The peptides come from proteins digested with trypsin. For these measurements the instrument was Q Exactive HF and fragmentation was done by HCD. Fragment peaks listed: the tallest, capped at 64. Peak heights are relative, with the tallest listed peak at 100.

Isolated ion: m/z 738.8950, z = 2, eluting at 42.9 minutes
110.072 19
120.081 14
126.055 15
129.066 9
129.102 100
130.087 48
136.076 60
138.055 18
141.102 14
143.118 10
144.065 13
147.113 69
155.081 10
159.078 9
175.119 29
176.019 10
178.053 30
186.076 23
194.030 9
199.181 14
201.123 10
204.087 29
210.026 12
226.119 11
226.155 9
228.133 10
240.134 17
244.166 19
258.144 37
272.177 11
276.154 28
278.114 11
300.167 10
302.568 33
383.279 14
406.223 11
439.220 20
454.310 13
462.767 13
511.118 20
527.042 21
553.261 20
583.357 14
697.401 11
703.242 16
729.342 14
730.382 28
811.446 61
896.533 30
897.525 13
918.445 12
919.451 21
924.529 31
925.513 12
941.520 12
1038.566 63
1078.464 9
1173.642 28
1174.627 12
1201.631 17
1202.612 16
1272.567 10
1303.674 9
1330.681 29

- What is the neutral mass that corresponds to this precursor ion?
  Neutral mass = 2 × (m/z − 1.00728) = 1475.775 Da.

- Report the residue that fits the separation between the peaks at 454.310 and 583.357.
  The match is glutamate (E): gap 129.047, residue mass 129.043.

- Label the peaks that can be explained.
  147.11: y1 +K, 276.15: y2 +E, 439.22: y3 +Y, 553.26: y4 +N, 383.28: b3 +RLL, 454.31: b4 +A, 583.36: b5 +E, 697.40: b6 +N, 811.45: b7 +N, 406.22: b7^2+, 924.53: b8 +I, 462.77: b8^2+, 1038.57: b9 +N, 1201.63: b10 +Y, 1330.68: b11 +E, 129.10: y1-H2O, 130.09: y1-NH3, 258.14: y2-H2O, 1303.67: y11-NH3, 896.53: a8, 1173.64: a10, 730.38: parent-NH3^2+, 228.13: internal-NI, 278.11: internal-NY, 136.08: imm Y

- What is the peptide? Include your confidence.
  RLLAENNINYEK
Est. probability: 99%

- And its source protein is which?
  Exuperantia SAM-like domain-containing protein (GEV33_010112, A0A8J6L705), residues 290 to 301.

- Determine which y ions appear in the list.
  y1, y2, y3 and y4.

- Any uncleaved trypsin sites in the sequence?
  Missed after R1; count 1.